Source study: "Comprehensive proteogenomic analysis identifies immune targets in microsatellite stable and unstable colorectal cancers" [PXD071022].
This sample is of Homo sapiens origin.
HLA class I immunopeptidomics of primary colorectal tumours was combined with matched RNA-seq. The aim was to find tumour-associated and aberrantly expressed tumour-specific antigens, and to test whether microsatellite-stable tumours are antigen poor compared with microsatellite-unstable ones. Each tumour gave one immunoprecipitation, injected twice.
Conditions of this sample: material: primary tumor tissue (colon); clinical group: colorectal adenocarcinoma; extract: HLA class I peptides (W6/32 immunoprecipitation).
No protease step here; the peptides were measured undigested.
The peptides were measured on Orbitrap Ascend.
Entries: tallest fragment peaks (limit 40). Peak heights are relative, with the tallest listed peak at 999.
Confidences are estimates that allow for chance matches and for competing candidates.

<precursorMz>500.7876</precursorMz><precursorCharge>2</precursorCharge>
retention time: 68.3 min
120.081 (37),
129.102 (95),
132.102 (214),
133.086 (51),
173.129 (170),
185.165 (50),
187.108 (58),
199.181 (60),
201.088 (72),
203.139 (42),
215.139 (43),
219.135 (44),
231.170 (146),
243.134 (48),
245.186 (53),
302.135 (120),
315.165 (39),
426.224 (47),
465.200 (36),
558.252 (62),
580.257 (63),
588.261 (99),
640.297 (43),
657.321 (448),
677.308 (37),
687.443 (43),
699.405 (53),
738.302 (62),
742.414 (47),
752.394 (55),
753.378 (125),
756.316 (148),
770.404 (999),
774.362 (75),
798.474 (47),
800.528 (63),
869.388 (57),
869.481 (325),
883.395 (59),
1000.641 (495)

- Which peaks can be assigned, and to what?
  132.102: y1 | 231.170: y2 | 558.252: b5 | 640.297: b6-NH3 | 657.321: b6 | 742.414: a7 | 752.394: b7-H2O | 753.378: b7-NH3 | 770.404: b7 | 869.481: b8

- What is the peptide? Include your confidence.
  KEENGVLVL (high)

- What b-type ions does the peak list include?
  b5, b6, b7 and b8.